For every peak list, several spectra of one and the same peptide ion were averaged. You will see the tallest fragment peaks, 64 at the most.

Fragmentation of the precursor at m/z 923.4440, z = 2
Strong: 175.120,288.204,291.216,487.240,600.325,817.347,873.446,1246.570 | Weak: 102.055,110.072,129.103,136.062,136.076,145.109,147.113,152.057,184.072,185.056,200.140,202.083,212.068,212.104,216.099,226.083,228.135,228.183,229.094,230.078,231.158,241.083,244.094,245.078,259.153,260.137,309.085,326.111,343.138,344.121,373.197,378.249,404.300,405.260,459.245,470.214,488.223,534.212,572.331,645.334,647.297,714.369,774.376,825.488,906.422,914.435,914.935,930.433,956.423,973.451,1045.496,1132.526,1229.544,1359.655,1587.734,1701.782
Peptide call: [+144.1021]-NNNINSGDVEQNDIR - 0.99
Modified residues: an iTRAQ 4-plex tag on the N-terminus
Elemental formula: C70[13C]3H120N25[15N]O30
Calculated mass: 1844.8735 Da
Explained intensity: 61%
Identified fragments: 175.120 y1 +R | 288.204 y2 +I | 645.334 y5 +QND | 774.376 y6 +E | 873.446 y7 +V | 1045.496 y9 +GD | 1132.526 y10 +S | 1246.570 y11 +N | 1359.655 y12 +I | 1587.734 y14 +NN | 259.153 b1 +[+144.1021]-N | 373.197 b2 +N | 487.240 b3 +N | 600.325 b4 +I | 714.369 b5 +N | 973.451 b8 +SGD | 1229.544 y11-17 | 470.214 b3-17 | 956.423 b8-17 | 231.158 a1 | 459.245 a3 | 572.331 a4 | 914.435 p-18^2 | 914.935 p-17^2 | 184.072 internal NS-18 | 200.140 internal NI-28 | 202.083 internal NS | 228.135 internal NI | 229.094 internal NN | 230.078 internal ND | 102.055 immonium E | 145.109 whole tag

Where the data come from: The sample derives from Plasmodium falciparum. Fragmentation mode: HCD.